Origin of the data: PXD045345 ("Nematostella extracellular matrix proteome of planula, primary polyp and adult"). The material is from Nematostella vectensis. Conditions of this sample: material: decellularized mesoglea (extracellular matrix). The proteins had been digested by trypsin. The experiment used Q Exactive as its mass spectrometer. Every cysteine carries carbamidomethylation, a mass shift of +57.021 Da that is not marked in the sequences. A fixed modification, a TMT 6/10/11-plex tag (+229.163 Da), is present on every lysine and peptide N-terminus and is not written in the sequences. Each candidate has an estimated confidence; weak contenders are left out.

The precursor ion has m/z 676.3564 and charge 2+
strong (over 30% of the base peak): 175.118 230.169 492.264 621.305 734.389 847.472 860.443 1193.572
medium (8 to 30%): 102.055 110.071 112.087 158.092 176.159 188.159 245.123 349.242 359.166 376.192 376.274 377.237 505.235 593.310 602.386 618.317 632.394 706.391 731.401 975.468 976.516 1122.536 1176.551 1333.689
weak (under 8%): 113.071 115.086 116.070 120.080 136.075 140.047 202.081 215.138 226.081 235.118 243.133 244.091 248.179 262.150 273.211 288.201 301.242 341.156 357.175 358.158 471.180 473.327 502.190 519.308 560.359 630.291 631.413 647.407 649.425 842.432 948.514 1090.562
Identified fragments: 175.118 is y_1+, 262.150 is y_2+, 376.192 is y_3+, 505.235 is y_4+, 618.317 is y_5+, 731.401 is y_6+, 860.443 is y_7+, 975.468 is y_8+, 377.237 is b_1+, 492.264 is b_2+, 621.305 is b_3+, 734.389 is b_4+, 847.472 is b_5+, 976.516 is b_6+, 1090.562 is b_7+, 158.092 is y_1-NH3+, 245.123 is y_2-NH3+, 359.166 is y_3-NH3+, 842.432 is y_7-H2O+, 349.242 is a_1+, 593.310 is a_3+, 706.391 is a_4+, 948.514 is a_6+, 202.081 is internal-NS, 215.138 is internal-EI-CO, 226.081 is internal-EN-H2O, 243.133 is internal-EI, 244.091 is internal-EN, 357.175 is internal-IEN, 358.158 is internal-N(+0.98)EI, 102.055 is immonium E, 112.087 is immonium R-NH3, 120.080 is immonium F, 230.169 is cleaved tag
Candidate: FN(+0.98)EIIENSR (firm)
Mods: deamidation on N2
Cleavages seen: 8 of 8
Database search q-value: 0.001
Taxon: Nematostella vectensis
Order not fixed by the main ion series: none